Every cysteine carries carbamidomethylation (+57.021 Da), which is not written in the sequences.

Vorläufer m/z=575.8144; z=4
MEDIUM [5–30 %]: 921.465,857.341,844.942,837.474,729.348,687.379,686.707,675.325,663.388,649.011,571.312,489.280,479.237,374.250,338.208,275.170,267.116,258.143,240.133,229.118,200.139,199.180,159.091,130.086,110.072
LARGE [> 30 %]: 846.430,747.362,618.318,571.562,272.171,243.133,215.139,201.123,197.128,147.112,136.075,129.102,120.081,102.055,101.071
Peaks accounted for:
y1 147.11
y3 374.25
y4 489.28
y5 618.32
y6 747.36
y7 846.43
y16+++ 649.01
y17+++ 686.71
b2 243.13
y1-H2O 129.10
y1-NH3 130.09
y2-H2O 200.14
y2-NH3 201.12
y6-H2O 729.35
y8-NH3++ 479.24
b3-H2O 338.21
b7-H2O 837.47
a1 102.06
a2 215.14
precursor-H2O++++ 571.31
precursor-NH3++++ 571.56
int. VE 229.12
int. EK-H2O 240.13
int. EK 258.14
imm Q 101.07
Leading candidate: ELLEKIEKETLQVEEDRAK (strong, 90%)
PTMs: none | Elemental formula: C99H170N26O36 | Protein: Cilia- and flagella-associated protein 263 (CFAP263, Q9H0I3) | Protein positions: 283-301 | Taxon: Homo sapiens

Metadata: The sample under study is from Homo sapiens. Sample details: material: ejaculated spermatozoa. The protease used was trypsin. Fragmentation mode: HCD.